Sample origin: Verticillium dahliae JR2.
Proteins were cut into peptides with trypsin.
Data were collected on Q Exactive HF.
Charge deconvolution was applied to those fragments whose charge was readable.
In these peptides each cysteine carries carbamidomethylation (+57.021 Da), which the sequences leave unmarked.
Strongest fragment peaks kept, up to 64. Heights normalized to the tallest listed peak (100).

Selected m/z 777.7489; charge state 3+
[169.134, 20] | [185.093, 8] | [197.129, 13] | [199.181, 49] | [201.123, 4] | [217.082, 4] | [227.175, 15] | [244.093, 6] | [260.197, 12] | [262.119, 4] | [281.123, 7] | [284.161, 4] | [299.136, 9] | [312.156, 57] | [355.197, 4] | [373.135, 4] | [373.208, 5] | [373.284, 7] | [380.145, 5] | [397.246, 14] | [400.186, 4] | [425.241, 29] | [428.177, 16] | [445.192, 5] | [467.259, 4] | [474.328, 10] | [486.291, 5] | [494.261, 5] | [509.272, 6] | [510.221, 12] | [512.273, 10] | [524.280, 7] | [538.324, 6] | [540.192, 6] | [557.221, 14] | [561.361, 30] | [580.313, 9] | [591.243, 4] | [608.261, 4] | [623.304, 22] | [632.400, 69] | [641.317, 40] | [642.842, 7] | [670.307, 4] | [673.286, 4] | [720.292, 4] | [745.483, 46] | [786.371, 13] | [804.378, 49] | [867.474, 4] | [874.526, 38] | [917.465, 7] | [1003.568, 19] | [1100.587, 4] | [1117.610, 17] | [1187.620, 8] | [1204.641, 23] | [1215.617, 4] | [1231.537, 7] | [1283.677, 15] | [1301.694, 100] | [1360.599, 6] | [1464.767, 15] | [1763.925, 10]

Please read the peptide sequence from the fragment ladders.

A neutral mass of 2330.225 Da follows from the precursor at m/z 777.7489 with charge 3+.

For the y series, read from the C-terminus and start from water plus a proton (19.018):
y2 260.197: +241.179 = a gap that could be K + L/I
y3 373.284: +113.087 = L/I
y4 474.328: +101.044 = T
y5 561.361: +87.033 = S
y6 632.400: +71.039 = A
y7 745.483: +113.083 = L/I
y8 874.526: +129.043 = E
y9 1003.568: +129.042 = E
y10 1117.610: +114.042 = N
y11 1204.641: +87.031 = S
y12 1301.694: +97.053 = P
y13 1464.767: +163.073 = Y
From the end of the y ladder to the whole peptide (MH+): 866.47 = an unread stretch

b ladder from the N-terminus, baseline proton = 1.007:
b2 227.175: +226.168 = a gap consistent with L/I + L/I
b? 538.324: +311.149 = an unread stretch

Given the precursor mass, the b ion at 538.324 and the y ion at 1464.767 break bonds that are 329.15 apart: an unread stretch

What the steps support is {226.168}{311.149}{329.15}YPSNEELASTL{241.179}; they leave the rest open. L = Leu or Ile.

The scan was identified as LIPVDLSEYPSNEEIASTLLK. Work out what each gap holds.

226.168 = LI (calculated 226.168)
311.149 = PVD (calculated 311.148)
329.15 = LSE (calculated 329.159)
241.179 = LK (calculated 241.179)
Total: 2330.226 Da calculated, 2330.225 Da from the precursor.

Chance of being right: 99%
Fragment ions: 260.197: y2 +LK | 373.284: y3 +L | 474.328: y4 +T | 561.361: y5 +S | 632.400: y6 +A | 745.483: y7 +I | 874.526: y8 +E | 1003.568: y9 +E | 1117.610: y10 +N | 1204.641: y11 +S | 1301.694: y12 +P | 1464.767: y13 +Y | 227.175: b2 +LI | 538.324: b5 +PVD | 1100.587: y10-NH3 | 1187.620: y11-NH3 | 1283.677: y12-H2O | 642.842: y12-NH3²⁺ | 199.181: a2 | 169.134: internal PV-CO | 185.093: internal PS | 197.129: internal PV | 201.123: internal LS | 217.082: internal SE | 244.093: internal NE | 281.123: internal PSN-H2O | 299.136: internal PSN | 312.156: internal PVD | 373.135: internal NEE | 373.208: internal IAST | 380.145: internal SEY | 425.241: internal IPVD | 428.177: internal PSNE | 445.192: internal DLSE | 512.273: internal PVDLS | 557.221: internal PSNEE | 641.317: internal PVDLSE | 670.307: internal PSNEEI